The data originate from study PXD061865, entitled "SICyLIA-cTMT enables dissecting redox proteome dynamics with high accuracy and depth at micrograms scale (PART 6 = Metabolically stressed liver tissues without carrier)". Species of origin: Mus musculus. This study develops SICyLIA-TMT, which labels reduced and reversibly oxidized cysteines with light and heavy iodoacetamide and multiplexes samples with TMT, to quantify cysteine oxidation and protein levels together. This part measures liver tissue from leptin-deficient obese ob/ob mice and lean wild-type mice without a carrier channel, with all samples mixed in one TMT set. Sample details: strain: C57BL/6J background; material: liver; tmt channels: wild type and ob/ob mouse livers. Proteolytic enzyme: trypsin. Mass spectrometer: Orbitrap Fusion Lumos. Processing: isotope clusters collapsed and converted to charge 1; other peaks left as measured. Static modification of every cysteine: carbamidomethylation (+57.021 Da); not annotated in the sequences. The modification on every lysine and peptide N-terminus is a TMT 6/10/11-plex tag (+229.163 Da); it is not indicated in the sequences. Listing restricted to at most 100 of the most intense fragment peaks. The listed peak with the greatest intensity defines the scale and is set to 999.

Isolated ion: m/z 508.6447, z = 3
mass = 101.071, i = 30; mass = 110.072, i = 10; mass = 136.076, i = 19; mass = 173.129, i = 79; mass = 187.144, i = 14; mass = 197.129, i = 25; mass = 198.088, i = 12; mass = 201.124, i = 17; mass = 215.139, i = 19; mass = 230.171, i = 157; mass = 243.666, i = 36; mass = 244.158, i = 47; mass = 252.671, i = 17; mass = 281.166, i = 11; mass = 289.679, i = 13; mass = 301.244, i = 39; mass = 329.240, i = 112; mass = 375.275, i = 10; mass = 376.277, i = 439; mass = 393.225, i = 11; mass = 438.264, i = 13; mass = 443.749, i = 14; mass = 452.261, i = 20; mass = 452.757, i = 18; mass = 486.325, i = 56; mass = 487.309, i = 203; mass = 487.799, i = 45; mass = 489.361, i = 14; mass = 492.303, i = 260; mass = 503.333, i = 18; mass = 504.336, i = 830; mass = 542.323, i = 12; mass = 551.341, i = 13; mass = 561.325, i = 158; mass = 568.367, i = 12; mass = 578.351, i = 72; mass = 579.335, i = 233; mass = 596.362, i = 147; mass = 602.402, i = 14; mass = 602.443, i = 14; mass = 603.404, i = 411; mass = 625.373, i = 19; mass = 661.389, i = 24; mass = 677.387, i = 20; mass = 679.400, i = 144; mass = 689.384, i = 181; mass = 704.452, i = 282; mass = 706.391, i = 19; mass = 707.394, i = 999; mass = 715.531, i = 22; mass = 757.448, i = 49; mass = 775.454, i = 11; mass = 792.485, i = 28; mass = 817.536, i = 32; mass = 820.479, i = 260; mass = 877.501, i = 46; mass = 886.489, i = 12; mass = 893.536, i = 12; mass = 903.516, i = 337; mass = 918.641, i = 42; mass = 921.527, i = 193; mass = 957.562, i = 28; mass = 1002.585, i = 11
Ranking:
- VYSQLTVQK - 0.99
Modifications: only the fixed ones; Chemical formula: C64[13C]8H120N14[15N]2O19; Monoisotopic mass: 1522.9125 Da; Backbone bonds with an ion: 8 of 8; Measured neutral mass: 1522.912 Da; Order not shown by the fragments: none
Interpreted peaks: 101.071 is immonium Q; 136.076 is immonium Y; 173.129 is int(TV-CO); 187.144 is int(LT-CO); 197.129 is int(LT-H2O); 201.124 is int(TV); 215.139 is int(LT); 230.171 is whole tag; 244.158 is y(2)-NH3++; 252.671 is y(2)++; 301.244 is a(1); 329.240 is b(1); 376.277 is y(1); 486.325 is y(2)-H2O; 487.309 is y(2)-NH3; 492.303 is b(2); 504.336 is y(2); 551.341 is a(3); 561.325 is b(3)-H2O; 579.335 is b(3); 603.404 is y(3); 679.400 is a(4); 689.384 is b(4)-H2O; 704.452 is y(4); 707.394 is b(4); 792.485 is a(5); 817.536 is y(5); 820.479 is b(5); 893.536 is a(6); 903.516 is b(6)-H2O; 921.527 is b(6); 1002.585 is b(7)-H2O